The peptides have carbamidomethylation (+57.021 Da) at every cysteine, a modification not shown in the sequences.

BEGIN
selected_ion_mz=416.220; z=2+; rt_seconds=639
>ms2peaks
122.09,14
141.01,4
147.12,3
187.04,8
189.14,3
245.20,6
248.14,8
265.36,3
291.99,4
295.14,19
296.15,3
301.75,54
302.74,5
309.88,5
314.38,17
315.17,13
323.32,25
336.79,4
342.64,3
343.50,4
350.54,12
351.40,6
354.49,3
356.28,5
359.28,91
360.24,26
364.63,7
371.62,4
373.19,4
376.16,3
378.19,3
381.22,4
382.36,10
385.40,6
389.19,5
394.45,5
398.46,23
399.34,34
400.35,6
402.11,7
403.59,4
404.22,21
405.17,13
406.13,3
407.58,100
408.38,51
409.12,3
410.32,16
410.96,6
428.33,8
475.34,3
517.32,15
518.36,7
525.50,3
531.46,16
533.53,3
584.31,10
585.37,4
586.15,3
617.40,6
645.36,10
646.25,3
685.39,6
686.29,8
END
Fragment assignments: 407.58 [precursor-H2O^2]; 323.32 [y5^2]; 404.22 [y3]; 314.38 [y5-H2O^2]; 517.32 [y4]; 315.17 [b3]; 645.36 [y5]; 584.31 [b5]; 248.14 [y2]; 187.04 [b2]; 428.33 [b4]; 518.36 [y4 13C]; 685.39 [b6]; 585.37 [b5 13C]; 147.12 [y1]; 646.25 [y5 13C]
Best match: ADQLRTQ, high, 99%
PTMs: none
Calculated mass: 830.4246 Da
Bonds covered: 5 of 6
Taxon: Homo sapiens
Neutral mass: 830.425 Da

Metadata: The sample material stems from Homo sapiens. Conditions of this sample: method: Orbitrap Fusion Lumos, chymotrypsin digest, CID. The proteins had been digested by chymotrypsin. Acquired with CID fragmentation. Fragments were measured at unit resolution, so match them within 0.5 m/z.